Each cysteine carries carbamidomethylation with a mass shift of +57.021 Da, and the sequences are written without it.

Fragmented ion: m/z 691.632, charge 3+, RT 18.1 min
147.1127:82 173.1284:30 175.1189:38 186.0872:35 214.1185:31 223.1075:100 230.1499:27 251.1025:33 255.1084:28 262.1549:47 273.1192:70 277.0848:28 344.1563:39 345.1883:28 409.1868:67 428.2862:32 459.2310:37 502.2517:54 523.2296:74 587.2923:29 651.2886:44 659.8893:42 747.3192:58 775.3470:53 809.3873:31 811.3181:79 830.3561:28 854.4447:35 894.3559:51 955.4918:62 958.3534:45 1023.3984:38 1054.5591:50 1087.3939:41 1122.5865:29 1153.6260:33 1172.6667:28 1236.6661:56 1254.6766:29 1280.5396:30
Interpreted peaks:
mz,ion
175.1189,y1
186.0872,int. AGG
214.1185,int. GGV
255.1084,b3-H2O
273.1192,b3
344.1563,b4
345.1883,y3-CH4SO
409.1868,y3
459.2310,y4-CH4SO
523.2296,y4
587.2923,y5-CH4SO
651.2886,y5
747.3192,y6-CH4SO
811.3181,y6
894.3559,y7-CH4SO
958.3534,y7
1023.3984,y8-CH4SO
1087.3939,y8
1280.5396,y11-CH4SO
Best match: ASNAGGVATSGLEM[+15.9949]CQNSM[+15.9949]R
Probability: 90%
Modifications: oxidation on M14 and oxidation on M19; Formula: C78H133N27O33S3; Bonds covered: 9 of 19; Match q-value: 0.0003; Protein: Glutamate dehydrogenase (Cthe_0374, A3DCD3)

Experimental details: Recorded for this sample: organism: SEM1b microbial consortium (Ruminiclostridium thermocellum, Coprothermobacter proteolyticus, Methanothermobacter thermautotrophicus and others); material: cells from culture; medium: spruce cellulose medium; time: 23 h. Proteins were digested with trypsin. The mass spectrometer used was Q Exactive, with HCD as the fragmentation method.